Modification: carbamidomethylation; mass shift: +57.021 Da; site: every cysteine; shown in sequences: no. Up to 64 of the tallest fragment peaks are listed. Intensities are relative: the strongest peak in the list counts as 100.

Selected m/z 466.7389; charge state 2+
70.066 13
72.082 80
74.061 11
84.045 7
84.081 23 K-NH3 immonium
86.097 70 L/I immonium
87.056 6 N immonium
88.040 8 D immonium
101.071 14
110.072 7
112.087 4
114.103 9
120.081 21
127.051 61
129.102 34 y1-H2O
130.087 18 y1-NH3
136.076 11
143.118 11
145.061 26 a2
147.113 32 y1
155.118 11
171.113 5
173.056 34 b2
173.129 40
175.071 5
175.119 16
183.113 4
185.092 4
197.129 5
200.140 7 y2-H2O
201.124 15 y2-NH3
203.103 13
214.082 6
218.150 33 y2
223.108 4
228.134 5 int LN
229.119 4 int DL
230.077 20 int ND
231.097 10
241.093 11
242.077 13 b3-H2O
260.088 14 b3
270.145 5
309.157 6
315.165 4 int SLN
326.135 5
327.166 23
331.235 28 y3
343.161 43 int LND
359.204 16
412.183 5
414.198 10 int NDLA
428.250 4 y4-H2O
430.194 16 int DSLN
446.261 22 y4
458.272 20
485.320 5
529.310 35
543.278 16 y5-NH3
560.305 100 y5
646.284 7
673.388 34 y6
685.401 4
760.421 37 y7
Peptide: GDSLNDLAK, very high, 99%
Modified residues: none
Formula: C38H65N11O16
Monoisotopic mass: 931.4611 Da
Mass error: +2.3 ppm
Backbone bonds with an ion: 7 of 8
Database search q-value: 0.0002
Source protein: Urocanate reductase (FUT82_04145, A0A0B7GRK1)
Location: 469-477
Precursor neutral mass: 931.463 Da
Order not shown by the fragments: G1-D2

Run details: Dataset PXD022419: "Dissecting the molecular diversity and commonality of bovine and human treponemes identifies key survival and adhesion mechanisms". Sample details: organism: Treponema phagedenis; material: cell pellet. enzyme=trypsin. Recorded on Q Exactive.